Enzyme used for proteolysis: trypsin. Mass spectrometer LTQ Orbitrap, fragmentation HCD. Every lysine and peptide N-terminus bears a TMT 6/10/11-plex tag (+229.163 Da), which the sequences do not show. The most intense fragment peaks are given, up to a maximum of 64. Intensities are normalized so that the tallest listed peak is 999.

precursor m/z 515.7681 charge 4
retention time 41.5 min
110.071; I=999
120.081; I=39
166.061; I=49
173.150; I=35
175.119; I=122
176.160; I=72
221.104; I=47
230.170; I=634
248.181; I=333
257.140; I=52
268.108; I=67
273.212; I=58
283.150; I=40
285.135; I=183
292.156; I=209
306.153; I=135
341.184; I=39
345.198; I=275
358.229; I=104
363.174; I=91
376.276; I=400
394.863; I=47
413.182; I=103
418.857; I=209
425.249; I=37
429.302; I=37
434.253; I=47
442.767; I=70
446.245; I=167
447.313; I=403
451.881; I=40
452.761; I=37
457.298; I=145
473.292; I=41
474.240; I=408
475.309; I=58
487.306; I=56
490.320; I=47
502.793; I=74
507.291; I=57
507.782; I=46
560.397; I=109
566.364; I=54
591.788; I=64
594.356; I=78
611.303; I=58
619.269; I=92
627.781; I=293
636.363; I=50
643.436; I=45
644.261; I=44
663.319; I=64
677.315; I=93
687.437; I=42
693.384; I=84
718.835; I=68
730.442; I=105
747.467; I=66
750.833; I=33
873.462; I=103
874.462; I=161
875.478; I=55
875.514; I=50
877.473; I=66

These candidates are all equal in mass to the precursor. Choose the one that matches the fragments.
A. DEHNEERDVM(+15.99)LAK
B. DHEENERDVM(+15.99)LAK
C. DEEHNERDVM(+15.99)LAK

Answer: A, DEHNEERDVM(+15.99)LAK. The number of matched b and y ions is 13 for A, 11 for B and 10 for C.

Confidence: 99%
Fragment matches: 110.07 -> imm(H), 230.17 -> intact tag, 306.15 -> b3 2+, 345.20 -> b1, 363.17 -> b4 2+, 376.28 -> y1, 418.86 -> b8 3+, 429.30 -> y2-H2O, 446.25 -> a2, 447.31 -> y2, 451.88 -> b9 3+, 474.24 -> b2, 560.40 -> y3, 611.30 -> b3, 619.27 -> b8-NH3 2+, 627.78 -> b8 2+, 643.44 -> y4-CH4SO, 677.32 -> b9 2+, 750.83 -> b10 2+